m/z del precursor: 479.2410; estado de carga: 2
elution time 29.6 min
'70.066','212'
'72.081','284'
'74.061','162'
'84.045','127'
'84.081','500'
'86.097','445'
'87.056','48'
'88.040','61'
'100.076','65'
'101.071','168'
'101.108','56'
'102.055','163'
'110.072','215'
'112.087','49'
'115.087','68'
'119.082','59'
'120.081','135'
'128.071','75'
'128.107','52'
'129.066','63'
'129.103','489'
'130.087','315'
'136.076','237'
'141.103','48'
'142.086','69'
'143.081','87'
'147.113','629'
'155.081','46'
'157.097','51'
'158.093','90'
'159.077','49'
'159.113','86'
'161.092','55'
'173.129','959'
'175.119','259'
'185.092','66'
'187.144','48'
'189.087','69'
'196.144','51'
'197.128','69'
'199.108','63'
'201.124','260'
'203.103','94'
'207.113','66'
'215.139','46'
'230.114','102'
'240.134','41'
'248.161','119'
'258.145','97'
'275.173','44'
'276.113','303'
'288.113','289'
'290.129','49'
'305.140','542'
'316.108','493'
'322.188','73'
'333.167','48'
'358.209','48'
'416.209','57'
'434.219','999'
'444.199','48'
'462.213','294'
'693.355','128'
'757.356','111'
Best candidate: TVTSFM(+15.99)QK 0.35
Neutral mass: 956.467 Da
Fragment annotation: imm. V (72.081); a1 (74.061); imm. Q-17 (84.045); imm. K-17 (84.081); imm. Q (101.071); imm. K (101.108); imm. F (120.081); y1-18 (129.103); y1-17 (130.087); y1 (147.113); a2 (173.129); b2 (201.124); y2-17 (258.145); y2 (275.173); y3-64 (358.209); y6-64 (693.355); y6 (757.356)

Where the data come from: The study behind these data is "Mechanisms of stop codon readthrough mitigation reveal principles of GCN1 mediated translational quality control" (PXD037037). Species listed for the study: Caenorhabditis elegans and Homo sapiens. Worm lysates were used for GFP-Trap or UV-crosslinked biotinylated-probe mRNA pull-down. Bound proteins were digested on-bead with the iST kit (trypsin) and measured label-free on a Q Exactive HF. Cleavage enzyme: trypsin. Peptides were fragmented with HCD and the spectra were recorded on Q Exactive HF.